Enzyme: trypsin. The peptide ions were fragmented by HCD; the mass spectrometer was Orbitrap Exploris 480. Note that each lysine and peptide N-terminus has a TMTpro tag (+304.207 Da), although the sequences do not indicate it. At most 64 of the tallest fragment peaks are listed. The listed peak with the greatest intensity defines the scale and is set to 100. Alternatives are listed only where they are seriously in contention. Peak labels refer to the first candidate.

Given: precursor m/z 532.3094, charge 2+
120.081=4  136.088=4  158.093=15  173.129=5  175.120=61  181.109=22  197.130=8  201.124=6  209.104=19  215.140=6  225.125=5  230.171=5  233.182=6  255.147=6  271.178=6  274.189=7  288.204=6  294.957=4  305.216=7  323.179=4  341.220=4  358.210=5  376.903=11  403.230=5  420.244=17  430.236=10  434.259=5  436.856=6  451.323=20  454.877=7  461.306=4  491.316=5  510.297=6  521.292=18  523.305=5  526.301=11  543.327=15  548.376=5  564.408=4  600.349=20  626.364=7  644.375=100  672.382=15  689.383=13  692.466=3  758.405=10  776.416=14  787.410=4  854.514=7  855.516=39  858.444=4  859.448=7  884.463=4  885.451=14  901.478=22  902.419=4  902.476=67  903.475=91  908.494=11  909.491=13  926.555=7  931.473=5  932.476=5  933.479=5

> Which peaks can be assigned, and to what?
* 175.120 = y1
* 288.204 = y2
* 543.327 = y5
* 644.375 = y6
* 420.244 = b1
* 521.292 = b2
* 689.383 = b4
* 776.416 = b5
* 158.093 = y1-NH3
* 271.178 = y2-NH3
* 358.210 = y3-NH3
* 526.301 = y5-NH3
* 626.364 = y6-H2O
* 758.405 = b5-H2O
* 523.305 = precursor-H2O++
* 305.216 = whole tag

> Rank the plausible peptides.
1) DTPASLR (strong)